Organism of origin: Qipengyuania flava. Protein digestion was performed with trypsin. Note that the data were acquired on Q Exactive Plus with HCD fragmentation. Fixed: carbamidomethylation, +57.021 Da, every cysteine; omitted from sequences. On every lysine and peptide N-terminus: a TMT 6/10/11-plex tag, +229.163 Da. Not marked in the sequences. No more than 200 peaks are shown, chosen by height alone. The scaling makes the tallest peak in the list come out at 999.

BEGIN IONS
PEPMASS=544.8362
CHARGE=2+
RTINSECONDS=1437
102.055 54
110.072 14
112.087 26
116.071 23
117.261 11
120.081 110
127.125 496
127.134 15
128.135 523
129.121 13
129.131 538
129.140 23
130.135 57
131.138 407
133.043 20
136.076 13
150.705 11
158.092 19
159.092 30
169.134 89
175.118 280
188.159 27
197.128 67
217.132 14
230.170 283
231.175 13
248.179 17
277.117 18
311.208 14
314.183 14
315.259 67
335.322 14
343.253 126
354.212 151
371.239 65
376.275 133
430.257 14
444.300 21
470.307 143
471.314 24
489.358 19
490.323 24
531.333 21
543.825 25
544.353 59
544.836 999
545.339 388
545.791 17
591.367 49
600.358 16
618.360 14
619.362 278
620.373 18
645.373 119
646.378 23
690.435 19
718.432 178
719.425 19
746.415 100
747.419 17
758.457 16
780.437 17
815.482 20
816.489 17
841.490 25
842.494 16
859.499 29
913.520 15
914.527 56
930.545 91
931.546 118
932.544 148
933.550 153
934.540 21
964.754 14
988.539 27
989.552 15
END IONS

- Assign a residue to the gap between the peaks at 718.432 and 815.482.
  Gap of 97.050 observed, consistent with residue mass 97.053 for proline (P).

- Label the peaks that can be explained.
  175.12 = y1 +R | 371.24 = y3 +PV | 470.31 = y4 +V | 746.42 = y6 +FE | 343.25 = b1 +I | 490.32 = b2 +F | 619.36 = b3 +E | 718.43 = b4 +V | 815.48 = b5 +P | 158.09 = y1-NH3 | 354.21 = y3-NH3 | 315.26 = a1 | 591.37 = a3 | 690.44 = a4 | 544.84 = p^2+ | 169.13 = internal VP-CO | 197.13 = internal VP | 277.12 = internal FE | 102.06 = Imm-E | 112.09 = Imm-R-NH3 | 120.08 = Imm-F | 230.17 = cleaved tag | 127.13 = reporter | 127.13 = reporter | 128.14 = reporter | 129.13 = reporter | 129.14 = reporter | 130.14 = reporter | 131.14 = reporter | 231.18 = cleaved tag 13C | 471.31 = y4 13C | 545.34 = p^2+ 13C | 747.42 = y6 13C | 816.49 = b5 13C

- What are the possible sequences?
  * IFEVPVR	near certain, 99%

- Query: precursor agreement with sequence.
  The deviation from the calculated m/z of 544.8369 is -1.3 ppm.

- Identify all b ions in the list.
  b1, b2, b3, b4 and b5.

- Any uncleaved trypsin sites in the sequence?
  No missed sites.

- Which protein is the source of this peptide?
  Zinc metalloprotease (EKJ_13760, A0A3T1CHR7), residues 209 to 215 (not unique: other genes encoding it, 1).